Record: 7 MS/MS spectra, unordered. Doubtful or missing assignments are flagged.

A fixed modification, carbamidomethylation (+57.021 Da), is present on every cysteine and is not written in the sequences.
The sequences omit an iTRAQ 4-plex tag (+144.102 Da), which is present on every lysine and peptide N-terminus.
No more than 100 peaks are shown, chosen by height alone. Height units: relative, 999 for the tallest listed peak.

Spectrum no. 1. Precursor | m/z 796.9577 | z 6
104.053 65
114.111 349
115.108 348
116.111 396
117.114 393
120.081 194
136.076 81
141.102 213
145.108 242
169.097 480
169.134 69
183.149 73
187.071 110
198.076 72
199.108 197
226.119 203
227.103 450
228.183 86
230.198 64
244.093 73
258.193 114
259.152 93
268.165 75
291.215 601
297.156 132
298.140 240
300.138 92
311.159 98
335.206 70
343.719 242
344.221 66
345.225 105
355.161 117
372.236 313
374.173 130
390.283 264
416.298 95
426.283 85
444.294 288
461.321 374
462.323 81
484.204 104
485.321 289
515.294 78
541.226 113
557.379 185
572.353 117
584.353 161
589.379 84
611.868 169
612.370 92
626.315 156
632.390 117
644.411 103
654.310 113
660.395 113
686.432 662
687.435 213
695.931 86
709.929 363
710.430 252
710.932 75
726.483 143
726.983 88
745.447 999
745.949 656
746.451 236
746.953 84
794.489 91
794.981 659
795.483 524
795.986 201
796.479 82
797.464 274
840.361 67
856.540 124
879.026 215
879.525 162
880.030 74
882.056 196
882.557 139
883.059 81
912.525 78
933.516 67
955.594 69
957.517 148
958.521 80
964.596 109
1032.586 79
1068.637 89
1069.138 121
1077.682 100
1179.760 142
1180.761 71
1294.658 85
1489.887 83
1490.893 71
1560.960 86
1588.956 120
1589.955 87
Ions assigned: nothing assigned
Candidates, best first: no confident match

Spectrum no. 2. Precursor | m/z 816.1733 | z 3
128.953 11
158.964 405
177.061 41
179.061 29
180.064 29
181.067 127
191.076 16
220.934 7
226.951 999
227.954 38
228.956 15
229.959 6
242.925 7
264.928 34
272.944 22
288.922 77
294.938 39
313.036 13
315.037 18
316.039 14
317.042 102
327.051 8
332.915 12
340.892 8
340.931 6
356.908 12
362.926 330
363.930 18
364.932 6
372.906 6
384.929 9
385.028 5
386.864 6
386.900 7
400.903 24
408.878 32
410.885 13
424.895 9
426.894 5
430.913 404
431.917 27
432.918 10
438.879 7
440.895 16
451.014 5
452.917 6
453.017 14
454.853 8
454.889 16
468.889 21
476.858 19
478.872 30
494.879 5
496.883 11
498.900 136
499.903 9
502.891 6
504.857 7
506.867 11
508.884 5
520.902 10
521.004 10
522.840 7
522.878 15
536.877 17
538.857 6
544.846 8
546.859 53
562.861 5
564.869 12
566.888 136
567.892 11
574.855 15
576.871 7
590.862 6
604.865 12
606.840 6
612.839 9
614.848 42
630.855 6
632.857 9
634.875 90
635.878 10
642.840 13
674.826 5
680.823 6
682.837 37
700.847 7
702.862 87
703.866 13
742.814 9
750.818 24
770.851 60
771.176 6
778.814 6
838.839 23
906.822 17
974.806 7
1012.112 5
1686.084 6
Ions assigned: nothing assigned
Candidates, best first: unidentified

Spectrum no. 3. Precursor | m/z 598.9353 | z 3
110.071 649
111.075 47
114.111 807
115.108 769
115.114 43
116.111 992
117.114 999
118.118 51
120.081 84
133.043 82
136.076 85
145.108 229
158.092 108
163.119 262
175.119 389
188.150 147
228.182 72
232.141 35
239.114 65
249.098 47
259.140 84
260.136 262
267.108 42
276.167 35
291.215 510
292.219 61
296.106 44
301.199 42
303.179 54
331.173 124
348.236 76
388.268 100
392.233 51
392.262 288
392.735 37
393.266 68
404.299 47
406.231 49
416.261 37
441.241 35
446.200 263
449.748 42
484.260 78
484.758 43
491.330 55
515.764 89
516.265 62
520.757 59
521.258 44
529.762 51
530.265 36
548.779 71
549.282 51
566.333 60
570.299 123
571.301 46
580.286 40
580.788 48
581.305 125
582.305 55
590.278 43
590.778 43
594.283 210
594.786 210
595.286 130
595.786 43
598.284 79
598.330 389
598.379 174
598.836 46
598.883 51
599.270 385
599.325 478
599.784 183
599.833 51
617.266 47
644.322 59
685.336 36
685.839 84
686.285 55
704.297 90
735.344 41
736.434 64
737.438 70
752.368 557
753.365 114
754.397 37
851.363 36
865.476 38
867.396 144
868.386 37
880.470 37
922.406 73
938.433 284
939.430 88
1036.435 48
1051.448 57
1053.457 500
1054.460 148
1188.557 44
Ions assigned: nothing assigned
Candidates, best first: no reliable match

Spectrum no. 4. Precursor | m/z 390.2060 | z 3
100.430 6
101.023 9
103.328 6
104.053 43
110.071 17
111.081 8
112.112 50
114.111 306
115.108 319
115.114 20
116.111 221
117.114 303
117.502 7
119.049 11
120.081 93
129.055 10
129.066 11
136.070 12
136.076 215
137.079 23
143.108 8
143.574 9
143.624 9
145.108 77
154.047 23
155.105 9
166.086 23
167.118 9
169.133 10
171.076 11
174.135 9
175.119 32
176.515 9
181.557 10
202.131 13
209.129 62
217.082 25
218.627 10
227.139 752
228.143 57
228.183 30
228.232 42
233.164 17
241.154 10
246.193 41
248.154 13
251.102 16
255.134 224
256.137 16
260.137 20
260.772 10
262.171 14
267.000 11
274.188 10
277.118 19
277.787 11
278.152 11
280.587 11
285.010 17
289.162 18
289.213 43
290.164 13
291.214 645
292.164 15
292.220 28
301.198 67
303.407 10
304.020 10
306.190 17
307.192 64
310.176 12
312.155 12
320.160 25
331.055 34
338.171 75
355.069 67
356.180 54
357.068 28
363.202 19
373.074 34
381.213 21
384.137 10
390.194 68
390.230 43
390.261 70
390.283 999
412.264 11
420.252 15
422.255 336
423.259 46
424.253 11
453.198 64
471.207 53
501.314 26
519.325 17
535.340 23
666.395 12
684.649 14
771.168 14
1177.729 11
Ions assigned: nothing assigned
Candidates, best first: no peptide assigned

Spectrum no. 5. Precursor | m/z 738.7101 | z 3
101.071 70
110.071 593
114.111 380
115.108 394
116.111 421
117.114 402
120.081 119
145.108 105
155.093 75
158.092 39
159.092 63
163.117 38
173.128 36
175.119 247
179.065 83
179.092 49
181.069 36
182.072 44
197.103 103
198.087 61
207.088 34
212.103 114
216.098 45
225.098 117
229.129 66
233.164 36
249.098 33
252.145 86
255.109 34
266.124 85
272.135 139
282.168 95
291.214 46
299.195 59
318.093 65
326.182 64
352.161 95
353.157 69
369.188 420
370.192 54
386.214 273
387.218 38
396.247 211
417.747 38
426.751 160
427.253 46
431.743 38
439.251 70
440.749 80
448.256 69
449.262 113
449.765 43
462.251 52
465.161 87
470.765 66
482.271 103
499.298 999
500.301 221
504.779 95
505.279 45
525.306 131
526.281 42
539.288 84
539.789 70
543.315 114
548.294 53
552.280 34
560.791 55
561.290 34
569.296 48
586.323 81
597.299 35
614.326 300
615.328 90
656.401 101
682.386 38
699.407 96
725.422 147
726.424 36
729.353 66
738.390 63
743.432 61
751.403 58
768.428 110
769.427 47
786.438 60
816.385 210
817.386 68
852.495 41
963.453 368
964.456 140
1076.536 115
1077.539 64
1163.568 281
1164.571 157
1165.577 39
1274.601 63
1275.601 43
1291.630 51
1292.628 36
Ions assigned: nothing assigned
Candidates, best first: no reliable match

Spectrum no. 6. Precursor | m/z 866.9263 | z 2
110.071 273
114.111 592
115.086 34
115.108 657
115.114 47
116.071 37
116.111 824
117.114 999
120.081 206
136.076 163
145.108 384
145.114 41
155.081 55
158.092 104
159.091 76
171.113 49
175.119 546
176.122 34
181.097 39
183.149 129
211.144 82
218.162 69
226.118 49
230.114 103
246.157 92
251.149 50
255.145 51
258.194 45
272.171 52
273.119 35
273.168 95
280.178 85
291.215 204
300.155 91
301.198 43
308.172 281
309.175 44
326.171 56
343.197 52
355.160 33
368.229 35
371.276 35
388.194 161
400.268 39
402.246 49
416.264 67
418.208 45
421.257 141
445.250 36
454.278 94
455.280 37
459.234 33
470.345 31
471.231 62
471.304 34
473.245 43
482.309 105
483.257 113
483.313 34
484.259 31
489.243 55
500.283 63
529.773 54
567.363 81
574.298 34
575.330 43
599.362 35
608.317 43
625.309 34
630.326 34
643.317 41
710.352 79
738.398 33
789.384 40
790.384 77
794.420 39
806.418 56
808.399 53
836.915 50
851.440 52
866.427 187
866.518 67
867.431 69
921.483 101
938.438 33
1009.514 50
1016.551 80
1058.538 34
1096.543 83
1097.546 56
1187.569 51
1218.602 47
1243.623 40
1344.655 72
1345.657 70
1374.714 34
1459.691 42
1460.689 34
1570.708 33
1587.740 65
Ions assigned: nothing assigned
Candidates, best first: no peptide assigned

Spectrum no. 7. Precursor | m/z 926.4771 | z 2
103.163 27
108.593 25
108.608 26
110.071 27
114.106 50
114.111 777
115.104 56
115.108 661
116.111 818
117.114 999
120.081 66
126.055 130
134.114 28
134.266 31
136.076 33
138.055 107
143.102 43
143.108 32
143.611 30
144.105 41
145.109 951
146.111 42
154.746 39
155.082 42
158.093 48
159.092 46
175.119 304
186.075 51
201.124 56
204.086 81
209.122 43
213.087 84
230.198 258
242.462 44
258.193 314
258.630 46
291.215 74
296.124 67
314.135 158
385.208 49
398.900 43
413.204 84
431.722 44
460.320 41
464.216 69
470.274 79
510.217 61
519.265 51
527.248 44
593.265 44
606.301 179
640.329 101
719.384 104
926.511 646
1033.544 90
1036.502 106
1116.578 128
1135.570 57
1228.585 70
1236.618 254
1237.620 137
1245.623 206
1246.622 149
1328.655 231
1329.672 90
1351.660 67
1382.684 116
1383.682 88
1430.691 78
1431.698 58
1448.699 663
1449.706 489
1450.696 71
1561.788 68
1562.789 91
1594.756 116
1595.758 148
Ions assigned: nothing assigned
Candidates, best first: no peptide assigned

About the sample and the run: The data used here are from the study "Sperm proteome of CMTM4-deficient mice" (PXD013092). The sample analysed here came from Mus musculus. Sample details: material: sperm; itraq mix: Cmtm4 knockout and wild type. The digestion used trypsin. Which instrument? Q Exactive.